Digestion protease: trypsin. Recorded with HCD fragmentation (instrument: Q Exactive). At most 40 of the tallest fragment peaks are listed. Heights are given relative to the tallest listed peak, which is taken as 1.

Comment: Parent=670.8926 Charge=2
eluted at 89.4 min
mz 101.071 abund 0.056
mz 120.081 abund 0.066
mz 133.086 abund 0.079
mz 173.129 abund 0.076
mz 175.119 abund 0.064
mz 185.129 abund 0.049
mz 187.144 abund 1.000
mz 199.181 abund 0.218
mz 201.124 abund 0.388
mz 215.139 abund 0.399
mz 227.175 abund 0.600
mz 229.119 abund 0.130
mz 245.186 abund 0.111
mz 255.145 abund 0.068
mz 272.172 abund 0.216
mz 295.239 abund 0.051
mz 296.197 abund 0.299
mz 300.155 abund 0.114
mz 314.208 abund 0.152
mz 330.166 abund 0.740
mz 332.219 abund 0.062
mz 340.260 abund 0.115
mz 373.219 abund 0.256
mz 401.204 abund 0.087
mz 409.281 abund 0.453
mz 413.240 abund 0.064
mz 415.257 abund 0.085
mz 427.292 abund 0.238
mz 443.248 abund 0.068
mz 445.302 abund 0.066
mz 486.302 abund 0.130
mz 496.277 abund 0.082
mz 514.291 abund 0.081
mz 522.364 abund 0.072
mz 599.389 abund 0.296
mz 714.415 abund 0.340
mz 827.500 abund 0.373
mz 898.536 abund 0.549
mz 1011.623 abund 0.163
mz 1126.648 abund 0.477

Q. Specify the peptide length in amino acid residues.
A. It has 12 residues.

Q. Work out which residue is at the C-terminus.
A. The residue is arginine (R).

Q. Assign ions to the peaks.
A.
  175.119 y1
  272.172 y2
  373.219 y3
  486.302 y4
  599.389 y5
  714.415 y6
  827.500 y7
  898.536 y8
  1011.623 y9
  1126.648 y10
  215.139 b2
  330.166 b3
  443.248 b4
  514.291 b5
  255.145 y2-NH3
  496.277 b5-H2O
  187.144 a2
  415.257 a4
  185.129 internal IA
  199.181 internal LI-CO
  201.124 internal LD-CO
  227.175 internal LI
  229.119 internal LD
  300.155 internal DIA
  413.240 internal LDIA

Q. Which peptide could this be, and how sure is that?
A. TLDIALDLITPR
Estimated confidence: 0.99
Next best: nothing close